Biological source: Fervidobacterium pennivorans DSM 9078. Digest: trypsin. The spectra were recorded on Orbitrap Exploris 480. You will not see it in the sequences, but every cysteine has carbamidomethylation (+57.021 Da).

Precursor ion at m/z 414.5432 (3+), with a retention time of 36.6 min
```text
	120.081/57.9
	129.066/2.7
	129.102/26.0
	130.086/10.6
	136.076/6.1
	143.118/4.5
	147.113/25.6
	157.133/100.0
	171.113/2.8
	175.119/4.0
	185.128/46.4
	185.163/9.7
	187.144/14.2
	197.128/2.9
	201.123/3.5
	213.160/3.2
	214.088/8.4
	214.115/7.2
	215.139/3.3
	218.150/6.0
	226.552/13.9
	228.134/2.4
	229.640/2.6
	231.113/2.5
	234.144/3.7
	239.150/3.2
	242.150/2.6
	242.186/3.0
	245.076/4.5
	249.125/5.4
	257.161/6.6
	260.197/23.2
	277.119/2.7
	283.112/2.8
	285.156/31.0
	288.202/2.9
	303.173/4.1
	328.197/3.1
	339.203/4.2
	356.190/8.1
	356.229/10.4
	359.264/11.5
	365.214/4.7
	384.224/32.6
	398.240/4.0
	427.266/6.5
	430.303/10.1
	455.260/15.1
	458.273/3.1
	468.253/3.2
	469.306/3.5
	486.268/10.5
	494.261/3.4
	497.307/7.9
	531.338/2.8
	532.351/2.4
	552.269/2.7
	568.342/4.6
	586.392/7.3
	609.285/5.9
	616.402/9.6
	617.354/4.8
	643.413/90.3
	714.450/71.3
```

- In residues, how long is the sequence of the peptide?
  It has 10 residues.

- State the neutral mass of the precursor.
  The expression (m/z − 1.00728) × 3 evaluates to 1240.608 Da.

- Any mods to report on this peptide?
  None.

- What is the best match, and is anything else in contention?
  VRETFDEFAK (99%)

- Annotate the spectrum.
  {"b2-NH3^2": 120.081, "y1-H2O": 129.102, "y1-NH3": 130.086, "y1": 147.113, "y2-NH3": 201.123, "y2": 218.150, "b2-NH3": 239.150, "y3": 365.214, "a4": 458.273, "b4-H2O": 468.253, "b4": 486.268, "y4": 494.261, "y5": 609.285}
Likely also present: LAGGVAVIK, 2+, precursor 414.27. Ions: b2 185.128, b3 242.150, y2 260.197, y3 359.264, b5 398.240, y4 430.303, b7 568.342, y6 586.392, y7 643.413, y8 714.450